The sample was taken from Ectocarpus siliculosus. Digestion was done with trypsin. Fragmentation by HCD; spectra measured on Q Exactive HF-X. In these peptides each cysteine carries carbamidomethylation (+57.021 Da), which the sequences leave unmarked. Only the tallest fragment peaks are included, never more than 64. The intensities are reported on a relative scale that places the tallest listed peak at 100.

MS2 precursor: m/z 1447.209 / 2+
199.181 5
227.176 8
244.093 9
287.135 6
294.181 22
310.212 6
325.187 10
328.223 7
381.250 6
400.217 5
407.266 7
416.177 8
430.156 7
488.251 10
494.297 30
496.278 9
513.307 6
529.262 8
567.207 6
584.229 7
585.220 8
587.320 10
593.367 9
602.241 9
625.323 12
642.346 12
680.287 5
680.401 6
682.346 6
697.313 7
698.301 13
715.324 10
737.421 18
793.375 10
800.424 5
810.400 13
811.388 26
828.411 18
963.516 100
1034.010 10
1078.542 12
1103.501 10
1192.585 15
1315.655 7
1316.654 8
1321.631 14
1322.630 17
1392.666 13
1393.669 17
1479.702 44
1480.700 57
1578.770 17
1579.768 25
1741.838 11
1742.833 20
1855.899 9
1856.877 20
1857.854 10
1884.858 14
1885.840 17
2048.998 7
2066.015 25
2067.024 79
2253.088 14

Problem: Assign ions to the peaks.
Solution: 294.181 = y2, 407.266 = y3, 494.297 = y4, 593.367 = y5, 680.401 = y6, 737.421 = y7, 963.516 = y9, 1078.542 = y10, 1192.585 = y11, 1321.631 = y12, 1392.666 = y13, 1479.702 = y14, 1578.770 = y15, 1741.838 = y16, 2066.015 = y19, 227.176 = b2, 328.223 = b3, 513.307 = b5, 642.346 = b6, 828.411 = b8, 1315.655 = b12, 2048.998 = y19-NH3, 310.212 = b3-H2O, 381.250 = b4-H2O, 496.278 = b5-NH3, 625.323 = b6-NH3, 682.346 = b7-NH3, 810.400 = b8-H2O, 811.388 = b8-NH3, 199.181 = a2, 244.093 = internal NE, 287.135 = internal TAN, 325.187 = internal PLN, 400.217 = internal LTAN, 416.177 = internal TANE, 430.156 = internal NEGE, 488.251 = internal PLNY, 587.320 = internal PLNYV, 1316.654 = b12 isotope, 1322.630 = y12 isotope, 1393.669 = y13 isotope, 1480.700 = y14 isotope, 1579.768 = y15 isotope, 1742.833 = y16 isotope

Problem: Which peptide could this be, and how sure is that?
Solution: ILTANEGEPLNYVSAENDPEGSVSIFK (0.99)